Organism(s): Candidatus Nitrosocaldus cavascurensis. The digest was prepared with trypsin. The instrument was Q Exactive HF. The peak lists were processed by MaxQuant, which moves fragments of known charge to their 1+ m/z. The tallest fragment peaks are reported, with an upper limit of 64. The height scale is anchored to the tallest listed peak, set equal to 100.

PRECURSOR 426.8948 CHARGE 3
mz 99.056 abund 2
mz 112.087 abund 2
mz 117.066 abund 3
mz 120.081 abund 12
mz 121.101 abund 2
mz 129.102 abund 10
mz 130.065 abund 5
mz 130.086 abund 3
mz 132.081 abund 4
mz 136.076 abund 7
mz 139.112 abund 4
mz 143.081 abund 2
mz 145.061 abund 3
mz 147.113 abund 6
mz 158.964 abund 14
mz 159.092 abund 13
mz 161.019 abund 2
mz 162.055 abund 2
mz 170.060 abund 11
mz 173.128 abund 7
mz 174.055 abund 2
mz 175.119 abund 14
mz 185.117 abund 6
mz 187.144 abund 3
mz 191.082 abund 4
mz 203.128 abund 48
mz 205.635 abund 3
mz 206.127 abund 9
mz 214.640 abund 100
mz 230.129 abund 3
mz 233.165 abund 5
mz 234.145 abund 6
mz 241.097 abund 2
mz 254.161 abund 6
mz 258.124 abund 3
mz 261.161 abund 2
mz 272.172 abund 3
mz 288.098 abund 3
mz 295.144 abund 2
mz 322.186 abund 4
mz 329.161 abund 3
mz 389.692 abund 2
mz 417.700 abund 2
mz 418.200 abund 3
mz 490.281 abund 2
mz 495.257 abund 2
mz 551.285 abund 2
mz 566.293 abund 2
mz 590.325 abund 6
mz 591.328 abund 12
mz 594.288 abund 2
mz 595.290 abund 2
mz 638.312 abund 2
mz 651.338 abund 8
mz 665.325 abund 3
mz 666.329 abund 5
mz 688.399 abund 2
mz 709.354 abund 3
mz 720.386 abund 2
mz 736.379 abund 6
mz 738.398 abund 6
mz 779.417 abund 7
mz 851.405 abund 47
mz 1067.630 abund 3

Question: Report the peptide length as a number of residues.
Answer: The peptide has 10 residues.

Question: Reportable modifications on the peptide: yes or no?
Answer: No, there is none to report.

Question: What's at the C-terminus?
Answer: It is arginine (R).

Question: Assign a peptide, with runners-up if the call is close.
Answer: FFIRGDDPRR (0.95)

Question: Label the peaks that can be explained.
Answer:
- 112.09: imm R-NH3
- 120.08: imm F
- 175.12: y1
- 206.13: y3-NH3++
- 214.64: y3++
- 233.17: int. FI-CO
- 254.16: int. PR
- 261.16: int. FI
- 295.14: b2
- 736.38: b6
- 851.41: b7